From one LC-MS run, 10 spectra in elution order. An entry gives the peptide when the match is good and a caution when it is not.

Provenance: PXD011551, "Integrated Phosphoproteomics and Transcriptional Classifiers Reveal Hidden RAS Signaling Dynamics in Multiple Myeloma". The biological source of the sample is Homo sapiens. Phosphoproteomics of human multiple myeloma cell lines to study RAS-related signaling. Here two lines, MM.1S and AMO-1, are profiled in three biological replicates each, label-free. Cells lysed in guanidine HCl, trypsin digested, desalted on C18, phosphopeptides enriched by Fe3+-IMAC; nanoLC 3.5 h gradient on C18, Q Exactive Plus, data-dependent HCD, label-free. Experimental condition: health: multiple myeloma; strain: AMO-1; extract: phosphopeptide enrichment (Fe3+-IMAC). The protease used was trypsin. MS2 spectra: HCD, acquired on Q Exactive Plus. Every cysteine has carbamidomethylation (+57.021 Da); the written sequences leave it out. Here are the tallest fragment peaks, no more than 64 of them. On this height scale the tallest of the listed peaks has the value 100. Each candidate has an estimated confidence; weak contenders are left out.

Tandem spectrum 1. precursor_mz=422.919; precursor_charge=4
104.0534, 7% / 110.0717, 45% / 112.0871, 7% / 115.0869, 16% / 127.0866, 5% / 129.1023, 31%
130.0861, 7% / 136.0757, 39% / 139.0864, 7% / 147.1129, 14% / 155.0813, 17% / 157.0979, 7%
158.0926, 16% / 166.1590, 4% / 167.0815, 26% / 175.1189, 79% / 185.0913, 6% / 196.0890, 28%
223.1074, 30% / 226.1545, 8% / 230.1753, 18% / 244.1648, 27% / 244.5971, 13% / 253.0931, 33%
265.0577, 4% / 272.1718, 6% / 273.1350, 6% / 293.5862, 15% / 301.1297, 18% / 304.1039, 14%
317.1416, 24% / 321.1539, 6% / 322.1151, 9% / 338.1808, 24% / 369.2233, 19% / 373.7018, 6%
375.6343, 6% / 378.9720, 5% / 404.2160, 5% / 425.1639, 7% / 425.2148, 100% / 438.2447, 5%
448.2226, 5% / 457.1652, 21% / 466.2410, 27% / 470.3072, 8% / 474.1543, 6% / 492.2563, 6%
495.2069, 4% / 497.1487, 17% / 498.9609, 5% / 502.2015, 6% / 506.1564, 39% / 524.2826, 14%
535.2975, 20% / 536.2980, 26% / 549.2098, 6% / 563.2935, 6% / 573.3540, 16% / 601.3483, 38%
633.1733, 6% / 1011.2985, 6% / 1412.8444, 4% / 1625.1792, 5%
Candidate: YHGHS[Phospho]M[Oxidation]SDPGVSYR (tentative, 55%); alternatively YHGHSM[Oxidation]S[Phospho]DPGVSYR (tentative, 45%)
The doubt is over which residue is modified.
Identified fragments, assuming the first: [(175.1189, "y1"), (338.1808, "y2"), (425.2148, "y3"), (524.2826, "y4"), (301.1297, "b2"), (495.2069, "b4"), (1011.2985, "b8"), (506.1564, "b8^2"), (158.0926, "y1-NH3"), (321.1539, "y2-NH3"), (563.2935, "y5-H2O"), (457.1652, "b8-H3PO4^2"), (497.1487, "b8-H2O^2"), (273.1350, "a2"), (127.0866, "int(PG-CO)"), (129.1023, "int(GV-CO)"), (155.0813, "int(PG)"), (157.0979, "int(GV)"), (104.0534, "immonium M"), (110.0717, "immonium H"), (112.0871, "immonium R-NH3"), (136.0757, "immonium Y")]

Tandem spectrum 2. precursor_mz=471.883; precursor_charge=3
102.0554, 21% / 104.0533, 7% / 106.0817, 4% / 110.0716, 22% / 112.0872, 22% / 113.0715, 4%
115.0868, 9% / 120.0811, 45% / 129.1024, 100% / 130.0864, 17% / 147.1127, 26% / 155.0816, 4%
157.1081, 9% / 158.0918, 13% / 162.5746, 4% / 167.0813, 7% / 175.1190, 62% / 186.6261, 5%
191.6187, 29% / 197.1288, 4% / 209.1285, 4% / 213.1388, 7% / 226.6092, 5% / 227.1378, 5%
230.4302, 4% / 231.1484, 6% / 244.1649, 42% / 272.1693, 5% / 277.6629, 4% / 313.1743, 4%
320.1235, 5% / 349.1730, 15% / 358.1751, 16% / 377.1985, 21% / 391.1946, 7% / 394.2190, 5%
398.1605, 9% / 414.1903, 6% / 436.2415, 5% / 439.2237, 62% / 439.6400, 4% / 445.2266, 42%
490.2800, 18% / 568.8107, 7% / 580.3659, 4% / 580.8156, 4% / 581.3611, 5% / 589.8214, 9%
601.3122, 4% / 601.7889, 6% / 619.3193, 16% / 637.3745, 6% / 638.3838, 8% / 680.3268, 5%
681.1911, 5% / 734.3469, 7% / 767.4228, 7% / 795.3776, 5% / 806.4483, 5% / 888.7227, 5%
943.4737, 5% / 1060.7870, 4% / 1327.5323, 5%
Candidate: RRS[Phospho]AEDELAMR (firm, 99%)
Identified fragments: [(175.1190, "y1"), (377.1985, "y3"), (490.2800, "y4"), (619.3193, "y5"), (734.3469, "y6"), (157.1081, "b2^2"), (398.1605, "b6^2"), (158.0918, "y1-NH3"), (601.3122, "y5-H2O"), (191.6187, "b3-H3PO4^2"), (227.1378, "b4-H3PO4^2"), (349.1730, "b6-H3PO4^2"), (439.2237, "p-H3PO4^3"), (102.0554, "immonium E"), (104.0533, "immonium M"), (112.0872, "immonium R-NH3")]

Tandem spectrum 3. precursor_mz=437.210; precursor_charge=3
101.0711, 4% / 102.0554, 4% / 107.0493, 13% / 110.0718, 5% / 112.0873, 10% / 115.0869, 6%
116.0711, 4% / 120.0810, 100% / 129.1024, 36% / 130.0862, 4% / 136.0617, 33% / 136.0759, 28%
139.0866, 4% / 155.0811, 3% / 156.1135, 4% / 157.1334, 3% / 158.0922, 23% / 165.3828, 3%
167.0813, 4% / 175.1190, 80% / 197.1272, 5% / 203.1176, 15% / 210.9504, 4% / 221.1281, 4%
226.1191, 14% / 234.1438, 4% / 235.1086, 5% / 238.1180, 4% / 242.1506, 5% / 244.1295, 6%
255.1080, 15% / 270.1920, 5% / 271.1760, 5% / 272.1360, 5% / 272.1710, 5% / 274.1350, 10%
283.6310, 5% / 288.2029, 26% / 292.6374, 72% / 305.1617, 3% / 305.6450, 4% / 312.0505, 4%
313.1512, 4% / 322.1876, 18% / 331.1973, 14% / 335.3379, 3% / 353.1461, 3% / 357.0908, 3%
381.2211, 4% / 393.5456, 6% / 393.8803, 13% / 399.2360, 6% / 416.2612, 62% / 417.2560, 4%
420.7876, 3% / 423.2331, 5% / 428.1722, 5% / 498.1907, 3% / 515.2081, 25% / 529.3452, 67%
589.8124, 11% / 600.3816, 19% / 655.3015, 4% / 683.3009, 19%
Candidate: DKSDS[Phospho]PAIQLR (good, 85%); alternatively DKS[Phospho]DSPAIQLR (speculative, 15%)
The doubt is over which residue is modified.
Identified fragments, assuming the first: [(175.1190, "y1"), (288.2029, "y2"), (416.2612, "y3"), (529.3452, "y4"), (600.3816, "y5"), (244.1295, "b2"), (158.0922, "y1-NH3"), (270.1920, "y2-H2O"), (271.1760, "y2-NH3"), (399.2360, "y3-NH3"), (226.1191, "b2-H2O"), (313.1512, "b3-H2O"), (515.2081, "b5-H3PO4"), (683.3009, "b7-H3PO4"), (242.1506, "int(IQ)"), (101.0711, "immonium Q"), (112.0873, "immonium R-NH3")]

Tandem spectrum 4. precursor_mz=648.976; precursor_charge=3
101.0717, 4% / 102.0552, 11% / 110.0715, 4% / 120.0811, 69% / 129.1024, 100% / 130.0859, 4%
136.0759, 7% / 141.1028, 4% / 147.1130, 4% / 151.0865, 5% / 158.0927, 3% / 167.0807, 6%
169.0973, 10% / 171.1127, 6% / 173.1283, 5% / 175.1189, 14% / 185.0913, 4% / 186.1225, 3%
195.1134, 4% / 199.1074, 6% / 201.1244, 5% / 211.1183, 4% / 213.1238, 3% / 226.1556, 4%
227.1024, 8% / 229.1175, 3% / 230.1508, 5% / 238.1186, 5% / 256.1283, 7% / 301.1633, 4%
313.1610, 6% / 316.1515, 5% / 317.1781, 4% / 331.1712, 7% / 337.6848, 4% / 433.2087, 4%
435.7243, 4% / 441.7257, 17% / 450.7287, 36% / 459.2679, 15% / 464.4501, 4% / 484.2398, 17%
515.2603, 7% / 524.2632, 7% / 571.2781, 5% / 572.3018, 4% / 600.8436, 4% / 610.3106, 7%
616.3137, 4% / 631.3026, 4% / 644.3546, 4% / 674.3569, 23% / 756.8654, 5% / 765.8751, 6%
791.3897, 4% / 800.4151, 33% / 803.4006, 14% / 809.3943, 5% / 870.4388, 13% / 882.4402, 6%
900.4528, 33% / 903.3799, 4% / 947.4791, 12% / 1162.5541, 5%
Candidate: KTSPASLDFPESQKSS[Phospho]R (tentative, 60%); alternatively KTSPASLDFPESQKS[Phospho]SR (speculative, 35%)
The doubt is over which residue is modified.
Identified fragments, assuming the first: [(175.1189, "y1"), (230.1508, "b2"), (317.1781, "b3"), (572.3018, "b6"), (800.4151, "b8"), (947.4791, "b9"), (158.0927, "y1-NH3"), (331.1712, "y3-H3PO4"), (459.2679, "y4-H3PO4"), (674.3569, "y6-H3PO4"), (337.6848, "y6-H3PO4^2"), (803.4006, "y7-H3PO4"), (900.4528, "y8-H3PO4"), (450.7287, "y8-H3PO4^2"), (524.2632, "y9-H3PO4^2"), (1162.5541, "y10-H3PO4"), (765.8751, "y14-H3PO4^2"), (809.3943, "y15-H3PO4^2"), (213.1238, "b2-NH3"), (199.1074, "b4-NH3^2"), (616.3137, "p-H3PO4^3"), (141.1028, "int(PA-CO)"), (167.0807, "int(SP-H2O)"), (169.0973, "int(PA)"), (173.1283, "int(SL-CO)"), (185.0913, "int(SP)"), (201.1244, "int(SL)"), (227.1024, "int(PE)"), (229.1175, "int(LD)"), (238.1186, "int(SPA-H2O)"), (256.1283, "int(SPA)"), (316.1515, "int(SLD)"), (484.2398, "int(PASLD)"), (101.0717, "immonium Q"), (102.0552, "immonium E"), (120.0811, "immonium F")]

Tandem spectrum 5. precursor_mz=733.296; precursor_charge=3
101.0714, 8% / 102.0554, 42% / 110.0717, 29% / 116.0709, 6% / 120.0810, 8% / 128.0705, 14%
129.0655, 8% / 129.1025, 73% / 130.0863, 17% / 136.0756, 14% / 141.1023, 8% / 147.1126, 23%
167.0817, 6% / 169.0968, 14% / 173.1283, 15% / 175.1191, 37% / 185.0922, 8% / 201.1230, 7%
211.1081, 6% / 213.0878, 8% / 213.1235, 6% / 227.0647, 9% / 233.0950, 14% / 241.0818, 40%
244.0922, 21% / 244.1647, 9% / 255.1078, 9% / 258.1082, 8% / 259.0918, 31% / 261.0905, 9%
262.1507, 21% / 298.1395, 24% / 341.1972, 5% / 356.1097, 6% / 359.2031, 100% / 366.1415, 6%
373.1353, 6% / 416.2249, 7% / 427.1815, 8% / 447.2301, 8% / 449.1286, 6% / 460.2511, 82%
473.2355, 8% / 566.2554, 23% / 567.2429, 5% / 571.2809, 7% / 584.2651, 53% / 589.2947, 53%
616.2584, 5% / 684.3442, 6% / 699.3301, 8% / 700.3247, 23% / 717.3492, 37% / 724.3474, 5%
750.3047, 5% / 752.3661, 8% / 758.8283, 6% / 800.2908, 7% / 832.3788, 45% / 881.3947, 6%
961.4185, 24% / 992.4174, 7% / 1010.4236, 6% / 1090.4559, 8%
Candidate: LSEGS[Phospho]QPAEEEEDQETPSR (good, 90%); alternatively LS[Phospho]EGSQPAEEEEDQETPSR (speculative, 5%)
The doubt is over which residue is modified.
Identified fragments, assuming the first: [(175.1191, "y1"), (262.1507, "y2"), (359.2031, "y3"), (460.2511, "y4"), (589.2947, "y5"), (717.3492, "y6"), (832.3788, "y7"), (961.4185, "y8"), (1090.4559, "y9"), (758.8283, "y13^2"), (201.1230, "b2"), (341.1972, "y3-H2O"), (571.2809, "y5-H2O"), (700.3247, "y6-NH3"), (750.3047, "y13-NH3^2"), (584.2651, "b6-H3PO4"), (752.3661, "b8-H3PO4"), (881.3947, "b9-H3PO4"), (173.1283, "a2"), (141.1023, "int(PA-CO)"), (167.0817, "int(PS-H2O)"), (169.0968, "int(PA)"), (185.0922, "int(PS)"), (241.0818, "int(EE-H2O)"), (244.0922, "int(DQ)"), (258.1082, "int(QE)"), (259.0918, "int(EE)"), (298.1395, "int(PAE)"), (373.1353, "int(EDQ)"), (427.1815, "int(PAEE)"), (101.0714, "immonium Q"), (102.0554, "immonium E")]

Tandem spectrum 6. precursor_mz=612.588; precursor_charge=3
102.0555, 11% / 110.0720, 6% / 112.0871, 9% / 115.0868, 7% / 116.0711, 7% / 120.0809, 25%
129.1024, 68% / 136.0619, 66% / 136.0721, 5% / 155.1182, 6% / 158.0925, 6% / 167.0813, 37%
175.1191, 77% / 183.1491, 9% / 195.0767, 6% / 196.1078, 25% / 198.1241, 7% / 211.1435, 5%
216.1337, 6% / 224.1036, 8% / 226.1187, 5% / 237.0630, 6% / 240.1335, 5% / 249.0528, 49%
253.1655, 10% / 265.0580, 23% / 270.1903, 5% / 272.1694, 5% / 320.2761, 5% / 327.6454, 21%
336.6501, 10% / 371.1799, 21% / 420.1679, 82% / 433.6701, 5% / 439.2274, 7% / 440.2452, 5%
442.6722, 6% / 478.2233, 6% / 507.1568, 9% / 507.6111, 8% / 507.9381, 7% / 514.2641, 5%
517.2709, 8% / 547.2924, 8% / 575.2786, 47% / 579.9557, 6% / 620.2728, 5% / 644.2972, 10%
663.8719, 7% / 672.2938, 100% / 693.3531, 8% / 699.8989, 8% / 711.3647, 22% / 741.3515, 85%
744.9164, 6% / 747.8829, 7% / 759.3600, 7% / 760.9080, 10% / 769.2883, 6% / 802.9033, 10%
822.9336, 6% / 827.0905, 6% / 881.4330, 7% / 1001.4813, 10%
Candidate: TSSKESS[Phospho]PIPS[Phospho]PTSDR (tentative, 40%); alternatively TS[Phospho]SKESSPIPS[Phospho]PTSDR (speculative, 20%); alternatively TSS[Phospho]KESSPIPS[Phospho]PTSDR (speculative, 10%); alternatively TSSKES[Phospho]SPIPS[Phospho]PTSDR (speculative, 10%)
The doubt is over which residue is modified.
Identified fragments, assuming the first: [(175.1191, "y1"), (478.2233, "y4"), (575.2786, "y5"), (420.1679, "y7^2"), (442.6722, "b8^2"), (158.0925, "y1-NH3"), (644.2972, "y6-H3PO4"), (741.3515, "y7-H3PO4"), (371.1799, "y7-H3PO4^2"), (433.6701, "b8-H2O^2"), (102.0555, "immonium E"), (112.0871, "immonium R-NH3")]

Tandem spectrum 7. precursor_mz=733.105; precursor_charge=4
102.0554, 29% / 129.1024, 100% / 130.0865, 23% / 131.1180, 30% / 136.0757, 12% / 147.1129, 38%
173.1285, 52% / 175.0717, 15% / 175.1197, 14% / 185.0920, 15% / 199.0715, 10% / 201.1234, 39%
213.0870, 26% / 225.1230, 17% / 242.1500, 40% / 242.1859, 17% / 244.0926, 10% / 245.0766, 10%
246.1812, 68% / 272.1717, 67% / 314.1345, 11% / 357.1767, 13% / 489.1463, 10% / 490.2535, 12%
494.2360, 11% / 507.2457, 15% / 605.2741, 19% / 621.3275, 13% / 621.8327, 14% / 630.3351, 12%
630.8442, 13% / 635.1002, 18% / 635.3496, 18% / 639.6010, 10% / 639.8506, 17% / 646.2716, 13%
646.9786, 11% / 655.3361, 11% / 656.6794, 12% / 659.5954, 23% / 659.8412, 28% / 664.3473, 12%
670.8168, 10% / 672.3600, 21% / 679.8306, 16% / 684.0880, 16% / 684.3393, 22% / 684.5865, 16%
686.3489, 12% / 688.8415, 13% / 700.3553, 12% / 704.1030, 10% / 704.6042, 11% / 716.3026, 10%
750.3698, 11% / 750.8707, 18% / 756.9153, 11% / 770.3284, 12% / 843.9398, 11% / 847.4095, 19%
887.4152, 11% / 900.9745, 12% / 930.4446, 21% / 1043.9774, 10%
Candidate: SLLKKPDGVKESTESSNTT[Phospho]IEDEDVK (fair, 70%); alternatively SLLKKPDGVKESTESSNT[Phospho]TIEDEDVK (speculative, 10%)
The doubt is over which residue is modified.
Identified fragments, assuming the first: [(147.1129, "y1"), (246.1812, "y2"), (490.2535, "y4"), (605.2741, "y5"), (847.4095, "y7"), (201.1234, "b2"), (756.9153, "b14^2"), (843.9398, "b16^2"), (900.9745, "b17^2"), (129.1024, "y1-H2O"), (130.0865, "y1-NH3"), (716.3026, "y6-H2O"), (930.4446, "y8-H3PO4"), (173.1285, "a2"), (489.1463, "int(EDED)"), (102.0554, "immonium E")]

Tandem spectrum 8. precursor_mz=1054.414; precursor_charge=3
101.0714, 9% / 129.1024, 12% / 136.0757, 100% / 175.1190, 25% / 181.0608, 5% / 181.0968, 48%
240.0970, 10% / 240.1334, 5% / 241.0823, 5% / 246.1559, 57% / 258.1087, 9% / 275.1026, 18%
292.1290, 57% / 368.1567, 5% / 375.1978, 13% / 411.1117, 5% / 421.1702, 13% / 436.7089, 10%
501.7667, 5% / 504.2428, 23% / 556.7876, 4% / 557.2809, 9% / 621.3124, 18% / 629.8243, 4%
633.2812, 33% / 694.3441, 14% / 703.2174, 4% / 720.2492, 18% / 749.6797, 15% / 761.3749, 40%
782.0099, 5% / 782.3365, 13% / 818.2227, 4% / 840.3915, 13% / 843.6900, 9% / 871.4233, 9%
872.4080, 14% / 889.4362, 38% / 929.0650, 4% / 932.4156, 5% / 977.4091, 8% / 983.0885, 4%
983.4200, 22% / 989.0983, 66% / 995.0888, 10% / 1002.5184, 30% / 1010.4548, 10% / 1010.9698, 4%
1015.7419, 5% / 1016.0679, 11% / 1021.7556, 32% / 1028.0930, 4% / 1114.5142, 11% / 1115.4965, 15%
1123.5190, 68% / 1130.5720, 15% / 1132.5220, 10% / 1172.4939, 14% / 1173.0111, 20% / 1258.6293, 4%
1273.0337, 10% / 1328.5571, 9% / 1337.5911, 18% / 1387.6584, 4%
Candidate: YQEDS[Phospho]DPERS[Phospho]DYEEQQLQKEEEAR (firm, 99%)
Identified fragments: [(175.1190, "y1"), (246.1559, "y2"), (375.1978, "y3"), (504.2428, "y4"), (633.2812, "y5"), (761.3749, "y6"), (889.4362, "y7"), (1002.5184, "y8"), (501.7667, "y8^2"), (1130.5720, "y9"), (1258.6293, "y10"), (629.8243, "y10^2"), (1387.6584, "y11"), (694.3441, "y11^2"), (840.3915, "y13^2"), (1172.4939, "y18^2"), (292.1290, "b2"), (421.1702, "b3"), (818.2227, "b6"), (871.4233, "y7-H2O"), (872.4080, "y7-NH3"), (436.7089, "y7-NH3^2"), (556.7876, "y9-H2O^2"), (557.2809, "y9-NH3^2"), (621.3124, "y10-NH3^2"), (932.4156, "y15-H3PO4^2"), (1123.5190, "y18-H3PO4^2"), (275.1026, "b2-NH3"), (720.2492, "b6-H3PO4"), (1021.7556, "p-H3PO4^3"), (240.0970, "int(QE-H2O)"), (258.1087, "int(QE)"), (101.0714, "immonium Q"), (136.0757, "immonium Y")]

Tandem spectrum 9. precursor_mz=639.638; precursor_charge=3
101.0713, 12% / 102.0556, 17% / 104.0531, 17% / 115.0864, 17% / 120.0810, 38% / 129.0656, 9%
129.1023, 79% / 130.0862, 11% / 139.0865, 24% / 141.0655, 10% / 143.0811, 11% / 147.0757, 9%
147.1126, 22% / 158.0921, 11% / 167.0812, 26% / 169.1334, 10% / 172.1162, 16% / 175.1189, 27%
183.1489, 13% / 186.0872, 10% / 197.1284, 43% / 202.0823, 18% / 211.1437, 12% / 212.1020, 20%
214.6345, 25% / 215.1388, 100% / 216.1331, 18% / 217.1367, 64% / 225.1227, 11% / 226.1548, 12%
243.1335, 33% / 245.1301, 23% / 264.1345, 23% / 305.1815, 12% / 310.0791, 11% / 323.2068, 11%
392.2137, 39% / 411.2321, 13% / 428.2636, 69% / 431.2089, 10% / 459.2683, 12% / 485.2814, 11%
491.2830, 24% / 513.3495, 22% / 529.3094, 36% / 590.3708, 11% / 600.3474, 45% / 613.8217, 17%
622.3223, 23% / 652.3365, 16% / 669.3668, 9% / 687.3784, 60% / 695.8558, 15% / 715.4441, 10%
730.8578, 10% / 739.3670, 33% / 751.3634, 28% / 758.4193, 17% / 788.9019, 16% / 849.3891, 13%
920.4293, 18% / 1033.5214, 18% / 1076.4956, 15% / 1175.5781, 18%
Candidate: ELVSSKVS[Phospho]GAQEMVSSAK (firm, 98%)
Identified fragments: [(147.1126, "y1"), (305.1815, "y3"), (392.2137, "y4"), (491.2830, "y5"), (622.3223, "y6"), (751.3634, "y7"), (243.1335, "b2"), (129.1023, "y1-H2O"), (130.0862, "y1-NH3"), (431.2089, "y8-H2O^2"), (1076.4956, "y11-H3PO4"), (1175.5781, "y12-H3PO4"), (652.3365, "y13-H3PO4^2"), (695.8558, "y14-H3PO4^2"), (739.3670, "y15-H3PO4^2"), (788.9019, "y16-H3PO4^2"), (225.1227, "b2-H2O"), (102.0556, "a1"), (215.1388, "a2"), (101.0713, "immonium Q"), (104.0531, "immonium M")]

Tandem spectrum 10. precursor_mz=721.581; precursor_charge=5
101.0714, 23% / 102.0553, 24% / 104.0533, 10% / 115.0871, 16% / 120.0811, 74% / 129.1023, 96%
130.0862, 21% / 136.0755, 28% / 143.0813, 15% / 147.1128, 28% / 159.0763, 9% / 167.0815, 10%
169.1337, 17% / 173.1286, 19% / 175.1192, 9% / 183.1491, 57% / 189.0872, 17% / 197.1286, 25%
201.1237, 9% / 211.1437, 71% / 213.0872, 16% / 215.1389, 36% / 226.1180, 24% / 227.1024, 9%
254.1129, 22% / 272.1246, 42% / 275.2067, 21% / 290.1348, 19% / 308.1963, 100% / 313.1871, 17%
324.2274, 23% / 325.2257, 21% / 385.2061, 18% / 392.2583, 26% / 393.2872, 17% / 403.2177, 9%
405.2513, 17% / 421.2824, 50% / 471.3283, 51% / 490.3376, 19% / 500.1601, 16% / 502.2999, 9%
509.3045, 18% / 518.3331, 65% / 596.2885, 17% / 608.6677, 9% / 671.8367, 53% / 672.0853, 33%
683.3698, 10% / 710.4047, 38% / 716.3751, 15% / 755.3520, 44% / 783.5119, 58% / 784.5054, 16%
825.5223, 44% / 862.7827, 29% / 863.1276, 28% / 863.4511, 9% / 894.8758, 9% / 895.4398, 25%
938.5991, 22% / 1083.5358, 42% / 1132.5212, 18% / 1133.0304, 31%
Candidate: TSTLPPLPLPPLLPGDDDMDS[Phospho]PKETLPSKPVKK (fair, 80%); alternatively TSTLPPLPLPPLLPGDDDMDSPKET[Phospho]LPSKPVKK (speculative, 5%)
The doubt is over which residue is modified.
Identified fragments, assuming the first: [(147.1128, "y1"), (275.2067, "y2"), (471.3283, "y4"), (783.5119, "y7"), (392.2583, "y7^2"), (1132.5212, "y20^2"), (755.3520, "y20^3"), (895.4398, "y24^3"), (189.0872, "b2"), (290.1348, "b3"), (403.2177, "b4"), (710.4047, "b7"), (129.1023, "y1-H2O"), (130.0862, "y1-NH3"), (1083.5358, "y20-H3PO4^2"), (272.1246, "b3-H2O"), (385.2061, "b4-H2O"), (308.1963, "int(LPP)"), (313.1871, "int(PSK)"), (324.2274, "int(LPL)"), (325.2257, "int(KPV)"), (405.2513, "int(PPLP)"), (421.2824, "int(LPPL)"), (500.1601, "int(PGDDD)"), (509.3045, "int(PSKPV)"), (518.3331, "int(PPLPL)"), (102.0553, "immonium E"), (104.0533, "immonium M"), (1133.0304, "y20^2 M+1")]